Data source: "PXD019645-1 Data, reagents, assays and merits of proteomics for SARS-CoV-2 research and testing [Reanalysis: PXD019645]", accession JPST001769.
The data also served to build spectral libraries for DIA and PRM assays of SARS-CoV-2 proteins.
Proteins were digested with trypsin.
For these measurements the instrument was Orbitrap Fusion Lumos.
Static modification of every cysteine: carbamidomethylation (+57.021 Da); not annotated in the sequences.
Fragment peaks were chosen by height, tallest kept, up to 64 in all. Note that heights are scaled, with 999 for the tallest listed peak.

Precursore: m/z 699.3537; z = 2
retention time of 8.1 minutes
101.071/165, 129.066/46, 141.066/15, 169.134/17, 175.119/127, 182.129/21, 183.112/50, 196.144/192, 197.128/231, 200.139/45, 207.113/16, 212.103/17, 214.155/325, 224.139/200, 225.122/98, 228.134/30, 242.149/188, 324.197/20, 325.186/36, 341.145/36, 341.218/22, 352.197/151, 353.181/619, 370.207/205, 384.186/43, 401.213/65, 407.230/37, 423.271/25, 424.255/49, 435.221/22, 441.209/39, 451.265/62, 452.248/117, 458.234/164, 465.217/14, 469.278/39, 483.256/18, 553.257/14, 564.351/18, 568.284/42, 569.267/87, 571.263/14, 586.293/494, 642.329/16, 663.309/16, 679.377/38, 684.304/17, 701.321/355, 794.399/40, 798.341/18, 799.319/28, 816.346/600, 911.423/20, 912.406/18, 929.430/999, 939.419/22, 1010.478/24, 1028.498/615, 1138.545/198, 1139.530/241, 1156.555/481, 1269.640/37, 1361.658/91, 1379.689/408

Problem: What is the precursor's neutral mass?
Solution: The neutral mass is 1396.693 Da, from (m/z − 1.00728) × 2.

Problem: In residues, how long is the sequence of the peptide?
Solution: Length: 12 residues.

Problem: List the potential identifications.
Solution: QLQVLDDQGPER (high, 99%)

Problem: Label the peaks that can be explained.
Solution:
- y1, 175.119
- y3, 401.213
- y4, 458.234
- y5, 586.293
- y6, 701.321
- y7, 816.346
- y8, 929.430
- y8++, 465.217
- y9, 1028.498
- y10, 1156.555
- y11, 1269.640
- b2, 242.149
- b3, 370.207
- b4, 469.278
- y3-NH3, 384.186
- y4-NH3, 441.209
- y5-H2O, 568.284
- y5-NH3, 569.267
- y7-H2O, 798.341
- y7-NH3, 799.319
- y8-H2O, 911.423
- y8-NH3, 912.406
- y10-H2O, 1138.545
- y10-NH3, 1139.530
- b2-H2O, 224.139
- b2-NH3, 225.122
- b3-H2O, 352.197
- b3-NH3, 353.181
- b4-H2O, 451.265
- b4-NH3, 452.248
- b5-H2O, 564.351
- b6-H2O, 679.377
- b7-H2O, 794.399
- a1, 101.071
- a2, 214.155
- int QV-CO, 200.139
- int QV, 228.134
- int LQV, 341.218

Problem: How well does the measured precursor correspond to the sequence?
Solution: Calculated m/z 699.3546 implies an error of -1.3 ppm.

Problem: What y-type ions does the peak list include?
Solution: y1, y3, y4, y5, y6, y7, y8, y9, y10 and y11.